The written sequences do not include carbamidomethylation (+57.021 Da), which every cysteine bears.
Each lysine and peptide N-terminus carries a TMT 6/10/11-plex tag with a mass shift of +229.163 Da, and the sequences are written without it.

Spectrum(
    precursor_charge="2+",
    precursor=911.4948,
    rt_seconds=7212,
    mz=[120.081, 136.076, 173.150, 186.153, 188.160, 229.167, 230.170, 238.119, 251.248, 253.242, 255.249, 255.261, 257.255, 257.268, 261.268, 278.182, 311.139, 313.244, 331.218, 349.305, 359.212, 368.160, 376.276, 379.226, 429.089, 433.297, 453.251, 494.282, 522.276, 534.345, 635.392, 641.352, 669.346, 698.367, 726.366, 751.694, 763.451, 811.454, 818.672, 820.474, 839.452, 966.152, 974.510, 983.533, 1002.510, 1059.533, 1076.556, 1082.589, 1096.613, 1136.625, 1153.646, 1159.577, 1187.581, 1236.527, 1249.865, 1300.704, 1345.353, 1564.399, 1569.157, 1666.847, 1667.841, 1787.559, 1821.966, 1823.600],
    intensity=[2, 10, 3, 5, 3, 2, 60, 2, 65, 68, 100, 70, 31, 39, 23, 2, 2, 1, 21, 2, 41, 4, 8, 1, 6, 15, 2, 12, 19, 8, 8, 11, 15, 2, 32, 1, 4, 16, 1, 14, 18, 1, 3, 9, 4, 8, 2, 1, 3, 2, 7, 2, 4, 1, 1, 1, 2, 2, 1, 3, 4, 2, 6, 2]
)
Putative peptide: EYFGLYGQTTGK
Confidence: very high
Elemental formula: C79[13C]8H130N16[15N]2O24 | Monoisotopic mass: 1820.9714 Da | Precursor error: +2.0 ppm | Share of listed intensity explained: 44% | Backbone bonds with an ion: 11 of 11 | Protein: small monomeric GTPase (A0A3Q2EJB3) | Neutral mass: 1820.975 Da | Stretches of unproven order: none
Assigned peaks: 120.081 = imm. F; 136.076 = imm. Y; 230.170 = tag ion; 331.218 = a1; 359.212 = b1; 368.160 = int YFG; 376.276 = y1; 433.297 = y2; 494.282 = a2; 522.276 = b2; 534.345 = y3; 635.392 = y4; 641.352 = a3; 669.346 = b3; 698.367 = a4; 726.366 = b4; 763.451 = y5; 811.454 = a5; 820.474 = y6; 839.452 = b5; 983.533 = y7; 1002.510 = b6; 1059.533 = b7; 1096.613 = y8; 1136.625 = y9-NH3; 1153.646 = y9; 1187.581 = b8; 1300.704 = y10; 1821.966 = prec

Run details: organism=Cyprinodon variegatus. Sample conditions: run type: fraction series; material: liver; sex: male; TMT mix: 5 ethinyl estradiol 100 ng/L pools and 5 solvent control (DMSO) pools; time: 7 days exposure. Cleaved with trypsin. The peptides were measured on LTQ Orbitrap Elite.